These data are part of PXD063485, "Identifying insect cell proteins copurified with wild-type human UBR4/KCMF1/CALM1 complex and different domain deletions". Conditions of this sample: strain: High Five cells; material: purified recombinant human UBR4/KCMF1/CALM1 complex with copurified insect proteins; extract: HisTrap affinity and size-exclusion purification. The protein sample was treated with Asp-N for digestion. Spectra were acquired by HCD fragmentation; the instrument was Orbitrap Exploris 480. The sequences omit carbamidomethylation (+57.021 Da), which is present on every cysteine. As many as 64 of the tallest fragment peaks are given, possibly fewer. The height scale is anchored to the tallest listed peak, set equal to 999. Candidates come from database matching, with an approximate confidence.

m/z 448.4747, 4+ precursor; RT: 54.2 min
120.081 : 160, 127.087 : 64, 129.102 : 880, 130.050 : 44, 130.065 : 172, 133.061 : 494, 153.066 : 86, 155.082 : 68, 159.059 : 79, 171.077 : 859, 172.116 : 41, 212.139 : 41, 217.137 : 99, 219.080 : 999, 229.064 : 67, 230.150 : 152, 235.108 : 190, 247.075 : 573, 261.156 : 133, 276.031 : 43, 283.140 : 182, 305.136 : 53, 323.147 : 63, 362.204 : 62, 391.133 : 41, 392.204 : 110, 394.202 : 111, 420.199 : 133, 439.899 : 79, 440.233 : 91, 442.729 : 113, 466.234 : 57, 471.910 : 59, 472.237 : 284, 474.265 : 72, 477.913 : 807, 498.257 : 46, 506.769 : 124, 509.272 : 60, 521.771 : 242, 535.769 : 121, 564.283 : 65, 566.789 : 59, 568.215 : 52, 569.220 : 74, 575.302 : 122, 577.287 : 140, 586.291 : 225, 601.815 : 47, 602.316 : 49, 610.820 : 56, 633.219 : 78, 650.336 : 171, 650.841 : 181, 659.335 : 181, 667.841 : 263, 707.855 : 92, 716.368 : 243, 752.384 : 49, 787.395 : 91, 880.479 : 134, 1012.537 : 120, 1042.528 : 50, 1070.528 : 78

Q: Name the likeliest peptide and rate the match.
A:
* DMIPGQHPRNPWTKN: 99%

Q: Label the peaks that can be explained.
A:
219.080 a2
477.913 y12^3+
247.075 b2
133.061 y1
667.841 y11^2+
716.368 y12^2+
283.140 PGQ internal
230.150 TK internal
420.199 PGQH internal
261.156 y2
506.769 y8^2+
575.302 y9^2+
1012.537 y8
707.855 y12-NH3^2+
155.082 PG internal
229.064 b2-H2O
127.087 PG-CO internal
323.147 GQH internal
362.204 y3
566.789 y9-NH3^2+
752.384 PRNPWT internal
498.257 y8-NH3^2+
212.139 TK-H2O internal

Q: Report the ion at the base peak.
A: The peak at m/z 219.080 is the ion a2, which here means the first 2 residues (DM), charge 1+, minus CO.

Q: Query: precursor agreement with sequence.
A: The expected m/z is 448.4743, making the error +0.8 ppm.

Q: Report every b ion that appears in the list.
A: b2.